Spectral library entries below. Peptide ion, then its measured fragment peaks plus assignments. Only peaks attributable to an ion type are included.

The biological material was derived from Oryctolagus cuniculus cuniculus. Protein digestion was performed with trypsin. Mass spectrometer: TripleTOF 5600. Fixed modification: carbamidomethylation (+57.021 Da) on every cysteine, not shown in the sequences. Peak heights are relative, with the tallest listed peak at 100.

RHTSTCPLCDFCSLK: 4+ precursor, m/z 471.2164
- 110.072   27 Imm-H
- 120.081   77 Imm-F
- 130.084   29 y1-NH3
- 147.110   19 y1
- 260.195   15 y2
- 276.066   26 internal CD
- 277.139   29 b2-NH3
- 283.146   28 b5-H2O²⁺
- 292.153   13 b5²⁺
- 294.171   37 b2
- 347.229   21 y3
- 363.159   21 b6-H2O²⁺
- 372.171   21 b6²⁺
- 395.144   13 internal FCS
- 395.221   18 b3
- 423.134   37 internal CDF
- 464.234   23 b4-H2O
- 482.248   32 b4
- 507.268   40 y4
- 555.300   62 a5
- 565.282   100 b5-H2O
- 583.302   61 b5
- 654.327   25 y5
- 715.334   31 a6
- 743.331   64 b6
- 769.362   40 y6
- 929.391   37 y7
Confidence in the match: secure, 99%

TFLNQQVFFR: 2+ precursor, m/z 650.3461
- 101.071   6 Imm-Q
- 120.081   25 Imm-F
- 158.095   5 y1-NH3
- 175.118   12 y1
- 221.128   100 a2
- 228.136   5 internal LN
- 231.111   3 b2-H2O
- 243.109   13 internal NQ
- 249.124   29 b2
- 257.123   4 internal QQ
- 267.148   8 internal FF-CO
- 295.145   5 internal FF
- 305.160   13 y2-NH3
- 322.190   8 y2
- 356.192   7 internal LNQ
- 362.208   3 b3
- 371.168   7 internal NQQ
- 452.224   8 y3-NH3
- 469.258   29 y3
- 503.258   3 internal FLNQ
- 568.323   22 y4
- 679.366   8 y5-NH3
- 696.380   32 y5
- 807.408   14 y6-NH3
- 824.443   31 y6
- 921.457   12 y7-NH3
- 938.484   65 y7
- 1034.539   8 y8-NH3
- 1051.570   64 y8
Confidence in the match: secure, 99%

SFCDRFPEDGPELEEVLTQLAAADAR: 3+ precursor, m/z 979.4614
- 120.079   35 Imm-F
- 155.080   14 internal GP
- 175.119   26 y1
- 187.146   26 internal LT-CO
- 197.129   14 internal LT-H2O
- 199.109   19 internal PE-CO
- 207.111   25 a2
- 215.138   48 internal LT
- 227.102   24 internal PE
- 235.105   13 b2
- 243.132   20 y5-H2O²⁺
- 246.155   100 y2
- 259.091   16 internal EE
- 361.185   24 y3
- 503.248   24 y5
- 574.295   46 y6
- 666.266   26 b5
- 687.379   40 y7
- 785.339   13 a6
- 813.338   50 b6
- 815.450   22 y8
- 916.490   59 y9
- 1029.570   49 y10
- 1039.440   39 b8
- 1128.631   21 y11
- 1154.456   64 b9
- 1205.614   16 y22-NH3²⁺
- 1211.476   49 b10
- 1257.656   16 y12
- 1437.582   18 b12
Confidence in the match: secure, 99%

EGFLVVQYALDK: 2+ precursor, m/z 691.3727
- 120.081   100 Imm-F
- 136.076   23 Imm-Y
- 262.145   50 y2
- 334.142   17 b3
- 363.166   27 internal QYA
- 375.223   20 y3
- 391.198   27 internal VQY
- 446.262   25 y4
- 609.321   17 y5
- 737.386   20 y6
- 836.455   33 y7
- 935.522   20 y8
- 1048.623   10 y9
Confidence in the match: secure, 99%